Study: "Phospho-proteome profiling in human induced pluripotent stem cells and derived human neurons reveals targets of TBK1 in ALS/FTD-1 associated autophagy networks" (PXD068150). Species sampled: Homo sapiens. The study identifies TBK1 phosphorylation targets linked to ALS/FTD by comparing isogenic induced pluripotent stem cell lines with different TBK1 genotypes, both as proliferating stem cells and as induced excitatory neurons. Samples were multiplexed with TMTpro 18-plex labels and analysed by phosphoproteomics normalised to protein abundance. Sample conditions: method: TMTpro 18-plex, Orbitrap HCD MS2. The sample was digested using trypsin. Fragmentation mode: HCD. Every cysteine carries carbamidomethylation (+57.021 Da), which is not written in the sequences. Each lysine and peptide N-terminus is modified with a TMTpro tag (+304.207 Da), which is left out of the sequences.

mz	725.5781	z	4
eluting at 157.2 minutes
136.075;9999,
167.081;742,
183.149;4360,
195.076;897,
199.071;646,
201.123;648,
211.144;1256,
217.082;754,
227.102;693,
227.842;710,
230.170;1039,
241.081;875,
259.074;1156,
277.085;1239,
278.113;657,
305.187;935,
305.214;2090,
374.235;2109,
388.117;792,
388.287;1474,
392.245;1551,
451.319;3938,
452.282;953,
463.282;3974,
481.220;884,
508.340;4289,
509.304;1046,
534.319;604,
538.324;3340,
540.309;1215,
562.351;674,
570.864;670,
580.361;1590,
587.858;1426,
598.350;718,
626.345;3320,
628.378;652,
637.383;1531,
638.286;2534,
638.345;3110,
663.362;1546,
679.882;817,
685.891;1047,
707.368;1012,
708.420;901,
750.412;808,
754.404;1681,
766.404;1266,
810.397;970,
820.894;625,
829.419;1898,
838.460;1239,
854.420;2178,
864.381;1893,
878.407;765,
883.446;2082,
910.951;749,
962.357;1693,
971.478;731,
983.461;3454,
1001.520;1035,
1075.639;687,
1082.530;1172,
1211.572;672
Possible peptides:
- SAYQEYDS[Phospho]DS[Phospho]DVPEELKR (very strong)
Elemental formula: C106[13C]14H187N25[15N]4O49P2; Theoretical neutral mass: 2898.2859 Da; Share of listed intensity explained: 32%; Cleavages seen: 7 of 17; Protein: Syndetin (VPS50, Q96JG6); Residues the ladder does not order: Y6-D11, P13-R18
Interpreted peaks:
ion	m/z
y6	1075.639
y6++	538.324
y7++	587.858
b1	392.245
b2	463.282
b3	626.345
b4	754.404
b5	883.446
y9-H3PO4++	679.882
y11-H3PO4++	820.894
y12-H3PO4++	878.407
a3	598.350
Y immonium	136.075
tag ion	305.214